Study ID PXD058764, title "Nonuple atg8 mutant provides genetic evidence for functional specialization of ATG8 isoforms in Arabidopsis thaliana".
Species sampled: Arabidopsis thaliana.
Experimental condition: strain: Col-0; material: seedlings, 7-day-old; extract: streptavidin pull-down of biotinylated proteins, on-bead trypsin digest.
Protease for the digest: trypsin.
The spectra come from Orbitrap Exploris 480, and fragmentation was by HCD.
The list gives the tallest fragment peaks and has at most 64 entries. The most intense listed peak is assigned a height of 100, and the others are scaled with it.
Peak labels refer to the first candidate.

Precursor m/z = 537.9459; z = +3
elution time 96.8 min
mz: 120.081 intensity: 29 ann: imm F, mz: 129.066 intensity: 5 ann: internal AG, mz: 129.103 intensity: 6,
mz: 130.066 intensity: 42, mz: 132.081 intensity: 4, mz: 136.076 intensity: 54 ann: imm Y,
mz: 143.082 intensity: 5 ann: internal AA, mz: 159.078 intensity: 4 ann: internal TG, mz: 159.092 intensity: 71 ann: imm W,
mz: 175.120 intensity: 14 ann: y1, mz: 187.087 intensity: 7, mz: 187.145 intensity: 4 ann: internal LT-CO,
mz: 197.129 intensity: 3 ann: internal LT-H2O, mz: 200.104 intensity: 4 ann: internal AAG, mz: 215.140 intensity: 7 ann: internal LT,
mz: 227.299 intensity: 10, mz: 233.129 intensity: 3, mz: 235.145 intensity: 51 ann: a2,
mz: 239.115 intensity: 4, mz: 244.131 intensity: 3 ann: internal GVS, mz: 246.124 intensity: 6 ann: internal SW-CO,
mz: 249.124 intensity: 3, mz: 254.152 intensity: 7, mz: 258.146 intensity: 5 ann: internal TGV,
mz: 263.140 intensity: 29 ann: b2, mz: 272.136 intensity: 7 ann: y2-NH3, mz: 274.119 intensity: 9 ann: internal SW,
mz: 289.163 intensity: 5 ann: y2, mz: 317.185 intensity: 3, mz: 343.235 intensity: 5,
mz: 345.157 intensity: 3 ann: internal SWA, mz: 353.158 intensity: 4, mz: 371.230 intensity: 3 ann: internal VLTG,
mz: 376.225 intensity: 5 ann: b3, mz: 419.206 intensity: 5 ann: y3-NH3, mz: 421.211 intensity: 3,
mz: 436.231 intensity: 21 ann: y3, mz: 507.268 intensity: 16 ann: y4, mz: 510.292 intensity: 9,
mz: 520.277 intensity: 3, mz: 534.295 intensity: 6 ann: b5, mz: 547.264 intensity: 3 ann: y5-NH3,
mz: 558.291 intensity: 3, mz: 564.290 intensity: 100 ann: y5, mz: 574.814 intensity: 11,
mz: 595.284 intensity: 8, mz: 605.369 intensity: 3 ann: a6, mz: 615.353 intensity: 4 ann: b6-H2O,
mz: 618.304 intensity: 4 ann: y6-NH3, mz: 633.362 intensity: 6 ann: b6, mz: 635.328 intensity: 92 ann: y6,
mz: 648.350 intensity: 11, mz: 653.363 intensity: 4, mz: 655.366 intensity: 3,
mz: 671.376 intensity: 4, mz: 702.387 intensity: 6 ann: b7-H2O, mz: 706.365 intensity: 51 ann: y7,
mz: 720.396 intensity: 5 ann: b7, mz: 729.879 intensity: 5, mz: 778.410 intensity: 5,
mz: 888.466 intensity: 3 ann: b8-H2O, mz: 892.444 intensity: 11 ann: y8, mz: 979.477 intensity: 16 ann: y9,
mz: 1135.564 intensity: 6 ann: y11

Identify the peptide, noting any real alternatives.
YVLTGVSWAAGAFNR
Probability correct: 99%

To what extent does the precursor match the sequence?
The calculated m/z equals 537.9475; accordingly, the error equals -2.9 ppm.

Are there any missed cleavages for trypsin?
Zero.

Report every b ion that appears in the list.
b2, b3, b5, b6 and b7.